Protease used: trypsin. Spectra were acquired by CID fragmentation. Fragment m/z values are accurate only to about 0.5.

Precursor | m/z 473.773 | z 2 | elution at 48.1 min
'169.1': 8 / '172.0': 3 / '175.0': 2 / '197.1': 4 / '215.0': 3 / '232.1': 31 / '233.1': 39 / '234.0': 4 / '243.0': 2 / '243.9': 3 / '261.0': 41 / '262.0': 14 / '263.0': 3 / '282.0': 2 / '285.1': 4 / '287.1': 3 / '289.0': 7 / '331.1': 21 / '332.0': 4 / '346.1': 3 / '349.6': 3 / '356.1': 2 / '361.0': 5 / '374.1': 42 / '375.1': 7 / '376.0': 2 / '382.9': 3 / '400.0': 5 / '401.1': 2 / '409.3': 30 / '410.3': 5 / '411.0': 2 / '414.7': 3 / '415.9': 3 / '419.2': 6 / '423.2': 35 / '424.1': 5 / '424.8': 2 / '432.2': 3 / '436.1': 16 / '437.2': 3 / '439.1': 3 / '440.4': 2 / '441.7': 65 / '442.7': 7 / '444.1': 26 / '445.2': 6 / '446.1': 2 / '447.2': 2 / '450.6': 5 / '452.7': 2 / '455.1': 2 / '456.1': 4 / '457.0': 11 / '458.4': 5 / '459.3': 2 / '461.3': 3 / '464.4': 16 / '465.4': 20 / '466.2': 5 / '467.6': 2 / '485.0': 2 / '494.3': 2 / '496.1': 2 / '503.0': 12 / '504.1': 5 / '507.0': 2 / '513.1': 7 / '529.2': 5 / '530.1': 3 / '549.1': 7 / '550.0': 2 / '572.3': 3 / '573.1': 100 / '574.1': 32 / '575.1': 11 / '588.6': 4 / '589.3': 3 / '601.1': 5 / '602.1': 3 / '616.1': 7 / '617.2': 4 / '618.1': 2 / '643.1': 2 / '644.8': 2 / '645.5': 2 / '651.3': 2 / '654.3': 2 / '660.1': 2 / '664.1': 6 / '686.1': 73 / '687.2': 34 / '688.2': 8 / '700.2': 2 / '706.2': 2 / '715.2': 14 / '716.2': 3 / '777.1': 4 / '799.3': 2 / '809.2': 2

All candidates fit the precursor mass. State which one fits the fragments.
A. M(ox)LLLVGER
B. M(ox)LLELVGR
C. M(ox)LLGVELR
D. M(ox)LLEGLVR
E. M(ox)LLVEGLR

M(ox)LLELVGR, choice B.

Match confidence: 0.99
Matched peaks: 232.1 is y2 | 331.1 is y3 | 444.1 is y4 | 573.1 is y5 | 686.1 is y6 | 261.0 is b2 | 374.1 is b3 | 503.0 is b4 | 616.1 is b5 | 715.2 is b6 | 356.1 is b3-H2O | 485.0 is b4-H2O | 233.1 is a2 | 346.1 is a3 | 464.4 is p-H2O++ | 465.4 is p-NH3++ | 375.1 is b3 M+1 | 445.2 is y4 M+1 | 504.1 is b4 M+1 | 574.1 is y5 M+1 | 617.2 is b5 M+1 | 687.2 is y6 M+1 | 716.2 is b6 M+1